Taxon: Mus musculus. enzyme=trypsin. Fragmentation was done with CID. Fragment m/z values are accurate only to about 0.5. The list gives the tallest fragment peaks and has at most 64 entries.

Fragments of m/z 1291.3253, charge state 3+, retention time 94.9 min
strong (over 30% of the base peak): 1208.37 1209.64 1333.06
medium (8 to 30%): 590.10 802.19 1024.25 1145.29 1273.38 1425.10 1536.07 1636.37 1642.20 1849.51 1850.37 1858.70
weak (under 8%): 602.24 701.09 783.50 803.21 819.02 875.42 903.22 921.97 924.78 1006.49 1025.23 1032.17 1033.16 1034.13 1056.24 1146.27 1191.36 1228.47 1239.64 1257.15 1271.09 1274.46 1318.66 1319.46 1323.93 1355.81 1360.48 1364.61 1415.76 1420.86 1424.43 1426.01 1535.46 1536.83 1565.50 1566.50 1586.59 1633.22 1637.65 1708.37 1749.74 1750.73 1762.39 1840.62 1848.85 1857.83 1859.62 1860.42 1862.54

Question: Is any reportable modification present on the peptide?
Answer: Yes, it bears a TMT 6/10/11-plex tag on the N-terminus and a TMT 6/10/11-plex tag on K22.

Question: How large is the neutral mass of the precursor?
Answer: It is 3870.954 Da, since (m/z − 1.00728) × 3 gives that value.

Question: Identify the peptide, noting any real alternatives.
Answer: (tmt)-GSSEPDTEIQSGGGTEVYVLAK(tmt)PSPPEVSGPADR [near certain, 99%]

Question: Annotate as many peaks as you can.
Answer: {"b22^2+": 1333.06, "y12": 1208.37, "y30^2+": 1642.20, "b33^2+": 1849.51, "b6": 802.19, "y28^2+": 1536.07, "b4": 590.10, "y10": 1024.25, "b24^2+": 1425.10, "b9": 1145.29, "b10": 1273.38, "y13": 1565.50, "b8": 1032.17, "y13 M+1": 1566.50, "y10 M+1": 1025.23, "b6 M+1": 803.21, "y16": 1848.85, "y7": 701.09, "b11": 1360.48, "b10 M+1": 1274.46, "y17^2+": 1006.49, "b9 M+1": 1146.27, "b8 M+1": 1033.16, "y12-NH3": 1191.36, "b7": 903.22, "y16^2+": 924.78}

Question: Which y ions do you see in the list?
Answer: y7, y10, y12, y13, y16, y17, y28 and y30.

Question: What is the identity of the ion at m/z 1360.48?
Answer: The identity of the m/z 1360.48 peak is b11: the first 11 residues (GSSEPDTEIQS), charge 1+.

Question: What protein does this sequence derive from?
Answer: Tyrosine-protein phosphatase non-receptor type substrate 1 (Sirpa, P97797), residues 127 to 160 (other genes whose proteins hold it: 1).